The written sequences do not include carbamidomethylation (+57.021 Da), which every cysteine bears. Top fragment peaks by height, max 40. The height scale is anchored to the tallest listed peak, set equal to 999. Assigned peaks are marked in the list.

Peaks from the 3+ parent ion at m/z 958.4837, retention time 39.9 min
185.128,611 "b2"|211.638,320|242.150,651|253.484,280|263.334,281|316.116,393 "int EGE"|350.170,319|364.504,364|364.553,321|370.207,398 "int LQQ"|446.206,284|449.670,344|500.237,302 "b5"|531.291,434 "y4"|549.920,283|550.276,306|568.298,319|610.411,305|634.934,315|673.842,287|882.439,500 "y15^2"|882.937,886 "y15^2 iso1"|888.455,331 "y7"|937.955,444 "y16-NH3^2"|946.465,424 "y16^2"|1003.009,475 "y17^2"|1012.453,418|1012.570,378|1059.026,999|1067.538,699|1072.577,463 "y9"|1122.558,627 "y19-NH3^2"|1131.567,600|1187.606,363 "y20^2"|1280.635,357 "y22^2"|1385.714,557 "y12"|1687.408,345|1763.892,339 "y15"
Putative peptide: ALEGELQQLQTNYGQQLANKDDQIR
ID confidence: 90%
Elemental formula: C121H197N37O44 | Monoisotopic mass: 2872.4315 Da | Share of listed intensity explained: 48% | Bonds covered: 10 of 24 | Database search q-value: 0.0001 | From protein: Uncharacterized protein (CTHT_0011900, G0S106) | Location: 410-434 | Residues the ladder does not order: A1-L2, G4-E5, L6-Q8, T11-Y13, G14-Q16, L17-A18, N19-D21, D22-R25

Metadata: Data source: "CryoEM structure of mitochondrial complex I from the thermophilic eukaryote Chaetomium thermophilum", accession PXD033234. The analysed material came from Thermochaetoides thermophila. Purified complex I reduced with TCEP, alkylated with IAA, digested on S-Trap, C18 desalted; nanoLC on 50 cm C18 column, 45 min gradient, Orbitrap Fusion Lumos data-dependent HCD. The sample: material: purified mitochondrial complex I. The proteins underwent trypsin digestion. MS/MS on Orbitrap Fusion Lumos, fragmentation by HCD.